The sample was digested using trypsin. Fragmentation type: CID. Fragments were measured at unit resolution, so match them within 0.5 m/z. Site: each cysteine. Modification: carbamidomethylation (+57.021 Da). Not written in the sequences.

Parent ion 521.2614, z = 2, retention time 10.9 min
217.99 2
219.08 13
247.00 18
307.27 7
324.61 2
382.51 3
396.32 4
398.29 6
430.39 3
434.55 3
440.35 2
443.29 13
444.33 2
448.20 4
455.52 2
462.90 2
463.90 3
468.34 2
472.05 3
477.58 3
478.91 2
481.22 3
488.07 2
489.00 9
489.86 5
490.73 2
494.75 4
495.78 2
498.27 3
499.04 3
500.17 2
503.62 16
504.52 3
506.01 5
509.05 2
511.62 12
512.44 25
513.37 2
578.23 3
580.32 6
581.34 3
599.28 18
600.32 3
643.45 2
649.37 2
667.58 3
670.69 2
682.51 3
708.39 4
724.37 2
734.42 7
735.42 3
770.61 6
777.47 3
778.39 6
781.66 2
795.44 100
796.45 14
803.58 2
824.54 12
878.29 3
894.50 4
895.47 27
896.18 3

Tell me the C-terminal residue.
That is glutamine (Q).

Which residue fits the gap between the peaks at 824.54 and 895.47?
Measured gap 70.93 versus residue mass 71.04: a match to alanine (A).

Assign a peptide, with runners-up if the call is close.
FVSQHPQAQ - very strong

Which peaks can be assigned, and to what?
y7 at 795.44; b8 at 895.47; p-H2O++ at 512.44; b2 at 247.00; b5 at 599.28; y7 isotope at 796.45; a2 at 219.08; y4 at 443.29; b7 at 824.54; y5 at 580.32; y7-NH3 at 778.39; y8 at 894.50; y6 at 708.39; y7-H2O at 777.47; b5 isotope at 600.32

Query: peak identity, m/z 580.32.
m/z 580.32 is due to y5, that is, the last 5 residues (HPQAQ), charge 1+.